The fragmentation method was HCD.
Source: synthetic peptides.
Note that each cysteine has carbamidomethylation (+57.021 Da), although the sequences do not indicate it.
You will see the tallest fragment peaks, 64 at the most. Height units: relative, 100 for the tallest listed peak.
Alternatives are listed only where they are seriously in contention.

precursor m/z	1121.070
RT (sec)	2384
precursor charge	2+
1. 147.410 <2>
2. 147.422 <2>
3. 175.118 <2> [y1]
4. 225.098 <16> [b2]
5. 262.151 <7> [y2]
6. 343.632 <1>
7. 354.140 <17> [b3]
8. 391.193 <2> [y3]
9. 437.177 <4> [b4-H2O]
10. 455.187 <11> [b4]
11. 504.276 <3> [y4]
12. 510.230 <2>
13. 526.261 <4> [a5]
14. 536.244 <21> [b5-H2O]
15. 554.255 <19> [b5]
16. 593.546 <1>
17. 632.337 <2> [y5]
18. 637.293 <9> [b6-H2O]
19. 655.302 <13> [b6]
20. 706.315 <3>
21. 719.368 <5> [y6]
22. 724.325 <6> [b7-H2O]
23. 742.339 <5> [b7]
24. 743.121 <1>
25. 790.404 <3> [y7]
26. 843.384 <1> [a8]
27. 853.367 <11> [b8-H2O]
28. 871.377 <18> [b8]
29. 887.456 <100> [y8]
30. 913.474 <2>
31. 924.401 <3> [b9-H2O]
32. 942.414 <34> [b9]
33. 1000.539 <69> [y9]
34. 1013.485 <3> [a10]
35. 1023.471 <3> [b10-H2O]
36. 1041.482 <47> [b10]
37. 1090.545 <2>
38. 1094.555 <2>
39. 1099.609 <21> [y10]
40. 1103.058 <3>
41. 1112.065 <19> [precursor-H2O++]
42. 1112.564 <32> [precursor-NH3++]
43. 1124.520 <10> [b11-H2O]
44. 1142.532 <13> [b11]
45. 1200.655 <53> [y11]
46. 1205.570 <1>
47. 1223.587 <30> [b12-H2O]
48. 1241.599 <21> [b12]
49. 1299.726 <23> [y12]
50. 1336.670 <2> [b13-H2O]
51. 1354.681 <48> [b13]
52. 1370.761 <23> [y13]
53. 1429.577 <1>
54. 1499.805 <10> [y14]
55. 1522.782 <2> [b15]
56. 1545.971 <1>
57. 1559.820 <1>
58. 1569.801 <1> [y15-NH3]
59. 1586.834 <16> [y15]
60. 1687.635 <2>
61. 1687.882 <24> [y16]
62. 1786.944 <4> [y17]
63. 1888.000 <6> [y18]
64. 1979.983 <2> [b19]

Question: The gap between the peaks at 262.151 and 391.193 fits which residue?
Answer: With a residue mass of 129.043, glutamate (E) matches the gap of 129.042.

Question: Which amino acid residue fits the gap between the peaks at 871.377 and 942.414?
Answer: The peaks are 71.037 apart, matching alanine (A) with residue mass 71.037.

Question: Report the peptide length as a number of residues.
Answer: Its length is 21 residues.

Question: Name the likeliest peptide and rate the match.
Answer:
1. SHETVTSEAVTVLPASQLESR, probability 99%

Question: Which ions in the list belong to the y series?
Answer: y1, y2, y3, y4, y5, y6, y7, y8, y9, y10, y11, y12, y13, y14, y15, y16, y17 and y18.

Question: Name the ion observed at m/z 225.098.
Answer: m/z 225.098 is due to b2, that is, the first 2 residues (SH), charge 1+.

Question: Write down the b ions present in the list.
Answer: b2, b3, b4, b5, b6, b7, b8, b9, b10, b11, b12, b13, b15 and b19.

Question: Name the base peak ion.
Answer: Peak at m/z 887.456, assigned y8: the last 8 residues (PASQLESR), charge 1+.